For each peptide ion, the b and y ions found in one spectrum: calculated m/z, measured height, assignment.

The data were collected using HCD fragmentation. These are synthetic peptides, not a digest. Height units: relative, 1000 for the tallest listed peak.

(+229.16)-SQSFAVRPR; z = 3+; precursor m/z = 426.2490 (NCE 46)
175.119: 1000 y1
272.172: 540 y2
299.693: 40 y5^2
317.202: 620 b1
416.743: 20 y7^2
445.261: 780 b2
480.772: 30 y8^2
503.288: 40 b7^2
527.341: 40 y4
532.293: 550 b3
598.378: 70 y5
679.361: 130 b4
745.447: 40 y6
750.398: 40 b5
832.479: 40 y7

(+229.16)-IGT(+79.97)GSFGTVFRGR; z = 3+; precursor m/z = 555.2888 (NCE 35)
175.119: 150 y1
194.624: 20 y3^2
232.140: 130 y2
268.159: 50 y4^2
317.693: 80 y5^2
343.254: 190 b1
368.217: 90 y6^2
396.727: 170 y7^2
400.276: 90 b2
470.262: 170 y8^2
513.778: 80 y9^2
535.310: 140 y4
542.288: 1000 y10^2
634.378: 60 y5
725.343: 70 b5
735.426: 30 y6
745.374: 20 b12^2
792.448: 90 y7

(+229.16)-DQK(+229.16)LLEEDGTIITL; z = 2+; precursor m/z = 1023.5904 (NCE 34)
132.102: 20 y1
233.150: 150 y2
345.197: 180 b1
473.256: 20 b2
657.887: 160 b7^2
715.401: 680 b8^2
743.911: 360 b9^2
794.435: 1000 b10^2
830.514: 40 b3
850.977: 320 b11^2
851.495: 400 y13^2
907.519: 90 b12^2
943.598: 40 b4
958.043: 10 b13^2
1056.682: 40 b5
1185.724: 30 b6
1314.767: 10 b7
1429.794: 30 b8
1486.815: 10 b9
1587.863: 30 b10
1701.984: 10 y13

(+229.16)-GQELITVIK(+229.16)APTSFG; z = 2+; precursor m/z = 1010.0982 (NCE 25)
720.963: 667 b9^2
756.482: 1000 b10^2
770.461: 333 b5
936.535: 333 y7
972.582: 667 b14^2

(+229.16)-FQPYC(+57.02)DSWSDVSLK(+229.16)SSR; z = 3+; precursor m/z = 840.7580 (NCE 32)
175.119: 80 y1
262.151: 30 y2
349.183: 50 y3
353.724: 20 y4^2
377.239: 250 b1
453.782: 80 y6^2
503.316: 1000 y7^2
505.297: 710 b2
560.830: 60 y8^2
604.346: 100 y9^2
697.385: 70 y10^2
706.441: 60 y4
740.901: 860 y11^2
765.413: 150 b4
798.415: 70 y12^2
819.525: 60 y5
878.430: 100 y13^2
906.557: 170 y6
925.444: 90 b5
959.962: 60 y14^2
1005.625: 110 y7
1008.488: 980 y15^2
1040.471: 450 b6
1072.518: 130 y16^2
1086.545: 70 b14^2
1120.652: 90 y8
1127.503: 200 b7
1130.061: 30 b15^2
1173.578: 140 b16^2
1207.684: 160 y9
1313.582: 50 b8
1393.764: 40 y10
1400.614: 20 b9
1480.796: 50 y11
1515.641: 280 b10
1595.823: 30 y12
1755.853: 30 y13

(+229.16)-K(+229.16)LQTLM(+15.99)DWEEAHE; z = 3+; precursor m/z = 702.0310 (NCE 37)
148.060: 53 y1
285.119: 1000 y2
294.218: 160 b1^2
350.760: 133 b2^2
356.156: 200 y3
414.789: 280 b3^2
465.313: 360 b4^2
485.199: 80 y4
521.855: 320 b5^2
587.428: 200 b1
595.373: 107 b6^2
614.242: 40 y5
652.886: 573 b7^2
745.926: 93 b8^2
800.321: 40 y6
810.447: 173 b9^2
828.571: 67 b3
874.968: 133 b10^2
910.487: 40 b11^2
929.618: 53 b4
1042.703: 53 b5

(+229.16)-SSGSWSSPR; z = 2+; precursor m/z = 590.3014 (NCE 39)
175.119: 1000 y1
272.172: 468 y2
317.202: 290 b1
404.234: 145 b2
446.236: 129 y4
461.256: 161 b3
548.288: 597 b4
632.315: 113 y5
734.367: 306 b5
776.369: 194 y7
821.399: 581 b6
863.401: 339 y8
908.431: 629 b7

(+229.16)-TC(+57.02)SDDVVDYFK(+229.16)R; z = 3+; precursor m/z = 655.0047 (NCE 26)
175.119: 80 y1
331.218: 40 b1
421.758: 1000 y4^2
479.271: 30 y5^2
491.249: 20 b2
528.806: 20 y6^2
578.340: 470 y7^2
635.853: 170 y8^2
693.307: 130 b4
736.883: 10 y10^2
808.334: 340 b5
816.898: 50 y11^2
842.509: 20 y4
894.948: 110 b11^2
907.403: 80 b6
957.536: 20 y5
1006.471: 20 b7
1121.498: 350 b8
1284.562: 10 b9

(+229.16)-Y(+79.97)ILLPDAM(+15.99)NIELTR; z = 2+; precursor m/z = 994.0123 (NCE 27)
175.119: 140 y1
276.167: 50 y2
389.251: 130 y3
473.200: 190 b1
518.293: 60 y4
586.284: 180 b2
631.377: 20 y5
699.368: 330 b3
745.420: 30 y6
812.452: 1000 b4
892.456: 20 y7
963.493: 390 y8
1024.532: 410 b6
1095.569: 30 b7
1175.573: 570 y10
1288.657: 80 y11
1401.741: 70 y12
1469.731: 30 b10
1514.825: 40 y13

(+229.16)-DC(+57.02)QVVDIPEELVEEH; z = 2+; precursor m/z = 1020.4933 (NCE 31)
156.077: 610 y1
285.119: 230 y2
345.197: 60 b1
414.162: 300 y3
505.228: 30 b2
513.230: 150 y4
605.285: 20 y10^2
626.314: 90 y5
633.286: 90 b3
704.354: 40 y12^2
732.355: 160 b4
755.357: 40 y6
831.423: 190 b5
946.450: 680 b6
981.452: 250 y8
1059.534: 1000 b7
1094.536: 90 y9
1156.587: 10 b8
1209.563: 20 y10
1285.630: 40 b9
1308.632: 20 y11
1414.672: 90 b10
1527.756: 70 b11
1626.825: 70 b12
1755.867: 50 b13
1884.910: 60 b14

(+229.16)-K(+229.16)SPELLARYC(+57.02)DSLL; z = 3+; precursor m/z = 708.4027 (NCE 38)
132.102: 255 y1
245.186: 146 y2
294.218: 309 b1^2
337.734: 400 b2^2
450.781: 1000 b4^2
507.323: 582 b5^2
563.865: 546 b6^2
587.428: 200 b1
599.384: 400 b7^2
674.460: 73 b2
677.435: 91 b8^2
896.495: 673 b11^2
900.555: 109 b4
940.011: 291 b12^2
996.553: 73 b13^2
997.477: 127 y8
1013.640: 73 b5
1110.561: 146 y9
1223.645: 109 y10
1449.741: 146 y12
1536.773: 91 y13

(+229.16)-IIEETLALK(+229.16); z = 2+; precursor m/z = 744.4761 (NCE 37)
343.254: 1000 b1
376.276: 720 y1
456.338: 410 b2
489.360: 420 y2
560.397: 420 y3
585.381: 300 b3
673.481: 180 y4
714.424: 260 b4
774.529: 200 y5
815.471: 250 b5
903.571: 150 y6
928.555: 190 b6
999.592: 280 b7
1032.614: 190 y7
1112.676: 110 b8
1145.698: 280 y8

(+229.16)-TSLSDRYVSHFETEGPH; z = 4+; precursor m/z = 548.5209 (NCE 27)
156.077: 1000 y1
253.130: 260 y2
310.151: 200 y3
408.680: 90 y7^2
418.250: 30 b2
439.194: 70 y4
445.251: 80 b6^2
459.244: 330 b10^3
477.209: 20 y8^2
486.897: 60 y12^3
508.267: 150 b11^3
526.782: 40 b7^2
540.241: 400 y5
551.281: 440 b12^3
576.317: 140 b8^2
618.366: 30 b4
619.833: 680 b9^2
627.978: 110 b14^3
646.985: 260 b15^3
669.284: 310 y6
688.362: 980 b10^2
733.393: 50 b5
761.896: 110 b11^2
816.352: 210 y7
826.418: 40 b12^2
969.973: 70 b15^2